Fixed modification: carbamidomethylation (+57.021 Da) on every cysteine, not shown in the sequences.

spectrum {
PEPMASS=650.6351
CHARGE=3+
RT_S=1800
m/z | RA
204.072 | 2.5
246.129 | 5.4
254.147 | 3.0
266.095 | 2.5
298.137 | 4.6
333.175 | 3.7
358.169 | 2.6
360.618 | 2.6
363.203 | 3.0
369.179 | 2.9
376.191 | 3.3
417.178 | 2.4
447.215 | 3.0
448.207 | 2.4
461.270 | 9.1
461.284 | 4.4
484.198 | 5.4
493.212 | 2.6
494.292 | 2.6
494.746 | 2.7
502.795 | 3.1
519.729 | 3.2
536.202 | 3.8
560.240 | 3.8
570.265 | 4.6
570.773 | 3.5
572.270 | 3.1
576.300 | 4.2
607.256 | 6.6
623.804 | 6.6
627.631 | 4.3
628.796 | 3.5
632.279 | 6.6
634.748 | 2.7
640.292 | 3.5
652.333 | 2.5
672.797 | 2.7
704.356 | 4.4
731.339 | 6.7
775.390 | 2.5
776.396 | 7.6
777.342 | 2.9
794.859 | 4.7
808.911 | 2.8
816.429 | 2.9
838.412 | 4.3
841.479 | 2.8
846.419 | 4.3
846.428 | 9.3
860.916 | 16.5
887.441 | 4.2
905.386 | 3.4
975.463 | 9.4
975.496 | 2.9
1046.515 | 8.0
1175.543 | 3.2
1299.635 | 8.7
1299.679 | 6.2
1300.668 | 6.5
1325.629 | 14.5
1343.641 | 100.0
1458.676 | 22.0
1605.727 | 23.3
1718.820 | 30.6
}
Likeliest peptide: ACLFDPAEAEAAQDKEGK (confidence 99%)
Mods: only the fixed ones
Molecular formula: C82H128N22O31S
Monoisotopic mass: 1948.8837 Da
Precursor mass error: -0.1 ppm
Cleavages seen: 14 of 17
Organism: Caulobacter vibrioides
Measured neutral mass: 1948.883 Da
Assigned peaks: [(298.137, "int. PAE"), (333.175, "y3"), (369.179, "int. PAEA"), (461.270, "y4"), (576.300, "y5"), (607.256, "b5"), (623.804, "y12++"), (704.356, "y6"), (775.390, "y7"), (794.859, "y15-NH3++"), (846.428, "y8"), (975.463, "y9"), (1046.515, "y10"), (1175.543, "y11"), (1325.629, "y13-H2O"), (1343.641, "y13"), (1458.676, "y14"), (1605.727, "y15"), (1718.820, "y16")]

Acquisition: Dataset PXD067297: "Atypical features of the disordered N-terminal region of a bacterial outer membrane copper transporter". The sample was sourced from Caulobacter vibrioides NA1000. The sample: strain: NA1000; medium: PYE. For digestion, trypsin was used. The experiment used timsTOF Pro as its mass spectrometer.